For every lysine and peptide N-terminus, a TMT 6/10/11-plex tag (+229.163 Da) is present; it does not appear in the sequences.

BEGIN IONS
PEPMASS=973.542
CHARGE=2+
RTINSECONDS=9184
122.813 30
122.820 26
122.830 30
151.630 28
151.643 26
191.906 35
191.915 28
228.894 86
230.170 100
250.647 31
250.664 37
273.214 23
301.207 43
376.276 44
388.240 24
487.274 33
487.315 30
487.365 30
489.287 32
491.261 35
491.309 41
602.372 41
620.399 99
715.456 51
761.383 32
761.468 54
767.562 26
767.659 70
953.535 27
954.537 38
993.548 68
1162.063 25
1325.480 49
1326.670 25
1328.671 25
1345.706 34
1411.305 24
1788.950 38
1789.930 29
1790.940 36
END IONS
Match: ASTILYDAFDMIK - 0.99
Chemical formula: C84[13C]8H146N16[15N]2O25S
Explained intensity: 36%
Bonds covered: 8 of 12
Organism: Lacticaseibacillus rhamnosus
Residues the ladder does not order: Y6-D7, A8-D10, M11-I12
Peak identities:
230.17  tag ion
273.21  a1
301.21  b1
376.28  y1
388.24  b2
489.29  b3
602.37  b4
620.40  y3
715.46  b5
953.54  y6
993.55  b7
1326.67  b10

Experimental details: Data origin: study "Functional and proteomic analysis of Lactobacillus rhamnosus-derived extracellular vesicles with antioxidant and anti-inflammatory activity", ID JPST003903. organism=Lacticaseibacillus rhamnosus. The study compares the proteomes of naturally secreted extracellular vesicles (EVs) and artificially generated cell-derived vesicles (CDVs) from a water kefir isolate of Lactobacillus rhamnosus. The vesicle types were also compared in antioxidant and anti-inflammatory cell assays. Six samples were TMT 6-plex labelled and pooled into one LC-MS/MS run. Sample details: strain: BS-Pro-8 (KCTC 15876BP); material: bacterial vesicles (extracellular vesicles and cell-derived vesicles, pooled); method: TMT 6-plex, nano-LC C18, Orbitrap Exploris 480; tmt channels: extracellular vesicles and cell-derived vesicles. Digestion was done with trypsin. Fragmentation type: HCD.